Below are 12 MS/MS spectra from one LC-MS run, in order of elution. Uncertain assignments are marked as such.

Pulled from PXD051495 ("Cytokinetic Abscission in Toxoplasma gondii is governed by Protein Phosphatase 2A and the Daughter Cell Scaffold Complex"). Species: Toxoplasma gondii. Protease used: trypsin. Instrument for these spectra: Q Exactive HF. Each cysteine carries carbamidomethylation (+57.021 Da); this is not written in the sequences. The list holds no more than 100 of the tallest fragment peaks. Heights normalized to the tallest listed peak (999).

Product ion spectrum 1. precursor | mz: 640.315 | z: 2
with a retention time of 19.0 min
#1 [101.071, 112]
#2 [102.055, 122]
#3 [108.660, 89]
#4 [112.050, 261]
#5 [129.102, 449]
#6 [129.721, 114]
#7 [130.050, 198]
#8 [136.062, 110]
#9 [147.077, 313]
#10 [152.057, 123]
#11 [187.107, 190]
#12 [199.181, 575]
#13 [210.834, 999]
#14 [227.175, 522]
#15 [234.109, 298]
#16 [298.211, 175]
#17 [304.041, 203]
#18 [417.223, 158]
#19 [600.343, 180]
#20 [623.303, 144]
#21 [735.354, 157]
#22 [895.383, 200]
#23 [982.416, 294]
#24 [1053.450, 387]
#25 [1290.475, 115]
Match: LLASCSEDGTVK
Match confidence: 90%
Calculated monoisotopic mass: 1278.6126 Da; Share of listed intensity explained: 44%; From protein: WD domain, G-beta repeat-containing protein (TGME49_201700, S8F6C0); Protein positions: 269-280; Measured neutral mass: 1278.615 Da
What each peak is:
  735.354 y7
  895.383 y8
  982.416 y9
  1053.450 y10
  227.175 b2
  298.211 b3
  129.102 y1-H2O
  199.181 a2
  102.055 immonium E

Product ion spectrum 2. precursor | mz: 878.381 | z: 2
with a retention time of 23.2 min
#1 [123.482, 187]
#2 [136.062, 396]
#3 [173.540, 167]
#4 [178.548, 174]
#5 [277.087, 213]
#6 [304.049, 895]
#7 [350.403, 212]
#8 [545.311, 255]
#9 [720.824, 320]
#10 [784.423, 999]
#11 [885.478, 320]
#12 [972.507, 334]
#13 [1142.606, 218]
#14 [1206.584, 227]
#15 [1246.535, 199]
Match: SDEM[Oxidation]ASM[Oxidation]STPAAELQR
Match confidence: 90%
Calculated monoisotopic mass: 1754.7451 Da; Share of listed intensity explained: 46%; From protein: Serpin (Serine proteinase inhibitor) superfamily protein (TGME49_246130, A0A125YIR4); Protein positions: 20-35; Measured neutral mass: 1754.747 Da
What each peak is:
  545.311 y4
  784.423 y7
  885.478 y8
  972.507 y9
  1206.584 y11
  277.087 internal EM[Oxidation]

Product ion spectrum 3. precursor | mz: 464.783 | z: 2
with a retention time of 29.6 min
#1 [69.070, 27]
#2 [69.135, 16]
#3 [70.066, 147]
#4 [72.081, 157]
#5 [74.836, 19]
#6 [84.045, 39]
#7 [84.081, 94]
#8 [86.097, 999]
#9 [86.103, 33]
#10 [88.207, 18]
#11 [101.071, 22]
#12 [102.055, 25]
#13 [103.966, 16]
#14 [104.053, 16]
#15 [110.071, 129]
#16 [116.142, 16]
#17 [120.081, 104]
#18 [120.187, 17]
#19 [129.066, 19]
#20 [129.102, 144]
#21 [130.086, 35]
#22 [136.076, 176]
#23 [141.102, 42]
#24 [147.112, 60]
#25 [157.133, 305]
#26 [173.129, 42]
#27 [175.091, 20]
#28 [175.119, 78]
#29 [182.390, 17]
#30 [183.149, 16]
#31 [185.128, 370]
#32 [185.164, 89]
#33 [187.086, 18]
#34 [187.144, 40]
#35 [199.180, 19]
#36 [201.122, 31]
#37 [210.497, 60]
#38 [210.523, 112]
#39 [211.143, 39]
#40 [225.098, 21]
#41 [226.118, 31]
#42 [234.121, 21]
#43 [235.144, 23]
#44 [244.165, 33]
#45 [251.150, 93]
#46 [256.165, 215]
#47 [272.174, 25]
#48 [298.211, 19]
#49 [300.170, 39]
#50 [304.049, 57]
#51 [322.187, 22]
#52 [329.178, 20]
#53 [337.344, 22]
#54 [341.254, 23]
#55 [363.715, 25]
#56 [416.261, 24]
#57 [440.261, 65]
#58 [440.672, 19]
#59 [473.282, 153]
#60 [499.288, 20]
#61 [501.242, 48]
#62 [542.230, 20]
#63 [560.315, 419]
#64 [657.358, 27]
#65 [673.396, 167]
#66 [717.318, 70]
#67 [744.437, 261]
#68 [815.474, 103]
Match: IAALSGGIAR
Match confidence: 99%
Calculated monoisotopic mass: 927.5502 Da; Share of listed intensity explained: 56%; From protein: Chaperonin cpn60, putative (TGME49_240600, A0A125YM67); Protein positions: 462-471; Measured neutral mass: 927.551 Da
What each peak is:
  175.119 y1
  416.261 y4
  473.282 y5
  560.315 y6
  673.396 y7
  744.437 y8
  815.474 y9
  185.128 b2
  256.165 b3
  363.715 y8-H2O++
  157.133 a2
  173.129 internal LS-CO
  201.122 internal LS
  86.097 immonium L/I

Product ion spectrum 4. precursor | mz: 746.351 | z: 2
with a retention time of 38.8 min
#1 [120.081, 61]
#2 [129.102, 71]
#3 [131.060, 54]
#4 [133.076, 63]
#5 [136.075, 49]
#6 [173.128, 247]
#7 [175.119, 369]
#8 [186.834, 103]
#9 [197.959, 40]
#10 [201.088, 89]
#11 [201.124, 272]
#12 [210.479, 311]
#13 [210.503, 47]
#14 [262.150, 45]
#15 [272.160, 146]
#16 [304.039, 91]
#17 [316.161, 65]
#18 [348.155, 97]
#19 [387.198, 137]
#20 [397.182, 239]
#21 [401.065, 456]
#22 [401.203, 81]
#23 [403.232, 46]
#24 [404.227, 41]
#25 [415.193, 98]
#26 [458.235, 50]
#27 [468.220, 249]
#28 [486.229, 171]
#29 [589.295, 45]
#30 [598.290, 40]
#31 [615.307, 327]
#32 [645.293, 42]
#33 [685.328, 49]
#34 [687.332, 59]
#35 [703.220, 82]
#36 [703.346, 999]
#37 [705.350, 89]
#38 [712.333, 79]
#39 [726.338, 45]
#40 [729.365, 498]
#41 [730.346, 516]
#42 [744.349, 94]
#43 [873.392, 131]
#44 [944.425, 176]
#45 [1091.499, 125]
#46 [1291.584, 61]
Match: SLAEFAEEPDQQK
Match confidence: 99%
Calculated monoisotopic mass: 1490.6889 Da; Share of listed intensity explained: 34%; From protein: HEAT repeat-containing protein (TGME49_231600, A0A125YHR2); Protein positions: 213-225; Measured neutral mass: 1490.687 Da
What each peak is:
  403.232 y3
  615.307 y5
  744.349 y6
  873.392 y7
  944.425 y8
  1091.499 y9
  1291.584 y11
  201.124 b2
  272.160 b3
  401.203 b4
  129.102 y1-H2O
  726.338 y6-H2O
  730.346 b7-H2O
  173.128 a2
  348.155 internal AEF
  120.081 immonium F

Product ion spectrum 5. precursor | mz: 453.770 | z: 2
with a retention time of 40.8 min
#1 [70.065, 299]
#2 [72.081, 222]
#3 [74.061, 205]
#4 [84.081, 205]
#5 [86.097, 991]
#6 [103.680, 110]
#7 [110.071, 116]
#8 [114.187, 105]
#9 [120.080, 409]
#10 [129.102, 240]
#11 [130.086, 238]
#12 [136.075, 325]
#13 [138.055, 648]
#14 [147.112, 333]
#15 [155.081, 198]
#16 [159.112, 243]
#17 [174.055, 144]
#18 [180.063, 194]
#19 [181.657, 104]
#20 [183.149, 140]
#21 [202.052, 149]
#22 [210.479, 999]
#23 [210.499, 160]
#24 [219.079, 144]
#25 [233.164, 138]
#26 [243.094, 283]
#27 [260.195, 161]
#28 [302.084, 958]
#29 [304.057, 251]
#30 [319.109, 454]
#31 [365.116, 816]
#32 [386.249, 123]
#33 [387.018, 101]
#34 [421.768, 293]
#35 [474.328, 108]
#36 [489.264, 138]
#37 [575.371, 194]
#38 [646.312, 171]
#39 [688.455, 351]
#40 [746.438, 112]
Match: AM[Oxidation]LTTLLK
Match confidence: 99%
Calculated monoisotopic mass: 905.5256 Da; Share of listed intensity explained: 32%; From protein: FUSE-binding protein 2 / KH-type splicing regulatory protein (FUBP2, A0A125YI48); Protein positions: 668-675; Measured neutral mass: 905.525 Da
What each peak is:
  147.112 y1
  260.195 y2
  474.328 y4
  575.371 y5
  688.455 y6
  219.079 b2
  129.102 y1-H2O
  130.086 y1-NH3
  155.081 b2-CH4SO
  421.768 precursor-CH4SO++
  74.061 immonium T
  84.081 immonium K-NH3
  86.097 immonium L/I

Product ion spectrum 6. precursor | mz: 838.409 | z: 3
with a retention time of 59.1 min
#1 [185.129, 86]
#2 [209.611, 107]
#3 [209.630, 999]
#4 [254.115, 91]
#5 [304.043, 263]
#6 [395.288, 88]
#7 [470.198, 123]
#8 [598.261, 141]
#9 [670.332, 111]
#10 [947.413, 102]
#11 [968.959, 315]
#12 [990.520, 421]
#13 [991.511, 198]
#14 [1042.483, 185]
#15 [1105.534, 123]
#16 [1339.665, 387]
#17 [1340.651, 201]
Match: LAGSTFPDWAQPHDPATSSVSVSR
Match confidence: 90%
Calculated monoisotopic mass: 2512.1983 Da; Share of listed intensity explained: 45%; From protein: Microtubule-associated protein RP/EB family, putative (TGME49_227650, S8G6B6); Protein positions: 152-175; Measured neutral mass: 2512.205 Da
What each peak is:
  990.520 y10
  1105.534 y11
  1339.665 y13
  670.332 y13++
  968.959 y18++
  1042.483 y19++
  185.129 b2
  598.261 internal PDWAQ

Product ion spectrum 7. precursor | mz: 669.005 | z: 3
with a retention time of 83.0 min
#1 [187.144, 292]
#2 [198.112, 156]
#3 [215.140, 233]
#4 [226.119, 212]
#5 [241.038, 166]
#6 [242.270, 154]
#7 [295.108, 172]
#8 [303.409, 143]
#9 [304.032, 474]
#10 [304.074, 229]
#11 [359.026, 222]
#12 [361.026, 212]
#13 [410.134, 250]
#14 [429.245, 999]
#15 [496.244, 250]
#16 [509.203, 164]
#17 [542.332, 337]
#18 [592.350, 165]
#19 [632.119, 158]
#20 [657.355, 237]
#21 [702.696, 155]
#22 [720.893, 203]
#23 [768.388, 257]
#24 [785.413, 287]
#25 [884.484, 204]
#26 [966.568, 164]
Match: ELGDVVM[Oxidation]FDVVQDLPQGK
Match confidence: 90%
Calculated monoisotopic mass: 2003.9874 Da; Share of listed intensity explained: 49%; From protein: L-lactate dehydrogenase (MDH, A0A125YSM5); Protein positions: 221-238; Measured neutral mass: 2003.993 Da
What each peak is:
  429.245 y4
  542.332 y5
  657.355 y6
  785.413 y7
  884.484 y8
  768.388 y7-NH3
  496.244 b5-H2O
  215.140 a2
  226.119 internal PQ
  509.203 internal VM[Oxidation]FD

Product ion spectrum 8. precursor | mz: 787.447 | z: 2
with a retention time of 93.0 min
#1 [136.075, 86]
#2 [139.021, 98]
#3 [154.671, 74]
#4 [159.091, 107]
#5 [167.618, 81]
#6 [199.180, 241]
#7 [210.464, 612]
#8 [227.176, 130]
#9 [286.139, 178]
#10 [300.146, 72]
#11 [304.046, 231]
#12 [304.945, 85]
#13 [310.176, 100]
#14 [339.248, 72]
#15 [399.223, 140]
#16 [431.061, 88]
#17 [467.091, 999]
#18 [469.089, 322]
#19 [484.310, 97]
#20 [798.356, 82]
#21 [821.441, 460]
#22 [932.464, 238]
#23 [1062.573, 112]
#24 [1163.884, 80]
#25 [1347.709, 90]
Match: LLGDLLQPVLSDYK
Match confidence: 90%
Calculated monoisotopic mass: 1572.8763 Da; Share of listed intensity explained: 36%; From protein: Exportin 1, putative (TGME49_249530, S8G0P0); Protein positions: 828-841; Measured neutral mass: 1572.879 Da
What each peak is:
  310.176 y2
  821.441 y7
  1062.573 y9
  1347.709 y12
  227.176 b2
  399.223 b4
  932.464 y8-NH3
  199.180 a2
  286.139 internal LGD
  136.075 immonium Y

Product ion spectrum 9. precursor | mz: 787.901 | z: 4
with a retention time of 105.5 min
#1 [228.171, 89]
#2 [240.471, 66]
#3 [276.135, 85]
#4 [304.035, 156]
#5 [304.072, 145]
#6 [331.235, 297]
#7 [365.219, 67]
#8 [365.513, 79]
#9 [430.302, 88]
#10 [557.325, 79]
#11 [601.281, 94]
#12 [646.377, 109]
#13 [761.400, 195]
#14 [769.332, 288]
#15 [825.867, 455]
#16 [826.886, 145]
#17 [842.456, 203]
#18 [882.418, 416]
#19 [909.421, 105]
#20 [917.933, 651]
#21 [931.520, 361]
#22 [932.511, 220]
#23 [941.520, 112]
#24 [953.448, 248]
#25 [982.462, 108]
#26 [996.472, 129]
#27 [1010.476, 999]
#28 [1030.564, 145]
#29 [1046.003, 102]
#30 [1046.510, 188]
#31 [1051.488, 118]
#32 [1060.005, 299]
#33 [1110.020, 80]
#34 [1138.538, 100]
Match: TVSEHDM[Oxidation]DQLLHDILAAGGVVGLDSEVKLA
Match confidence: 90%
Calculated monoisotopic mass: 3147.5758 Da; Share of listed intensity explained: 72%; From protein: Microneme protein MIC5 (MIC5, S8GAQ8); Protein positions: 152-181; Measured neutral mass: 3147.575 Da
What each peak is:
  331.235 y3
  430.302 y4
  646.377 y6
  761.400 y7
  931.520 y9
  1030.564 y10
  932.511 y19++
  769.332 b13++
  825.867 b14++
  882.418 b15++
  917.933 b16++
  953.448 b17++
  1010.476 b19++
  1060.005 b20++
  909.421 b16-NH3++
  1051.488 b20-NH3++
  228.171 internal VK

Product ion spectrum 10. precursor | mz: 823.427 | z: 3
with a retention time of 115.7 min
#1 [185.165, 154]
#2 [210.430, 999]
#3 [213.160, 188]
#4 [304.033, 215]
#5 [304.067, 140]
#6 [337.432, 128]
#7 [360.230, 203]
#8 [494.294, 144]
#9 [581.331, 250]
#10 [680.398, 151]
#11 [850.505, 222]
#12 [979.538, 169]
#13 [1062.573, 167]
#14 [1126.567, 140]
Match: VLFLENLPEDATM[Oxidation]EGLVSLFSK
Match confidence: 90%
Calculated monoisotopic mass: 2467.2556 Da; Share of listed intensity explained: 50%; From protein: RNA recognition motif-containing protein (TGME49_309800, A0A125YM05); Protein positions: 314-335; Measured neutral mass: 2467.259 Da
What each peak is:
  494.294 y4
  581.331 y5
  680.398 y6
  850.505 y8
  979.538 y9
  1126.567 y10
  213.160 b2
  360.230 b3
  185.165 a2

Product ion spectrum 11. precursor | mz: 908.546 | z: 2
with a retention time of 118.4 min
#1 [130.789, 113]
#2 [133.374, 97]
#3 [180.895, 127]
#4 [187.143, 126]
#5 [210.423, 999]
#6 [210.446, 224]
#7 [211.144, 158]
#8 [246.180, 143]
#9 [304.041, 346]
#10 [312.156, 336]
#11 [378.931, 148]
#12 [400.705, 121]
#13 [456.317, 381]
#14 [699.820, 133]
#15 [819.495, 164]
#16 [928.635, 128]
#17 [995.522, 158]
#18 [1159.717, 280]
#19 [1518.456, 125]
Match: DTLLTLNLLLSYPLVK
Match confidence: 90%
Calculated monoisotopic mass: 1815.0757 Da; Share of listed intensity explained: 30%; From protein: Uncharacterized protein (TGME49_265150, S8EZB5); Protein positions: 346-361; Measured neutral mass: 1815.077 Da
What each peak is:
  246.180 y2
  456.317 y4
  819.495 y7
  1159.717 y10
  312.156 b3-H2O

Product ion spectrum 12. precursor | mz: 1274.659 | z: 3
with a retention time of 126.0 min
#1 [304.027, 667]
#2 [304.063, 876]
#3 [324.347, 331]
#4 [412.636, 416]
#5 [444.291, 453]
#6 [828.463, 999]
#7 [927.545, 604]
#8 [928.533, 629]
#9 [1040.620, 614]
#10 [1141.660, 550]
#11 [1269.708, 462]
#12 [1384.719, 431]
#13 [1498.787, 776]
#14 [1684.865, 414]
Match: SIDGAVEQISQVGASAAEGLQQALNDGATLVNQAAGLVR
Match confidence: 60%
Measured neutral mass: 3820.955 Da
What each peak is:
  444.291 y4
  828.463 y8
  1040.620 y10
  1141.660 y11
  1269.708 y13
  1498.787 y15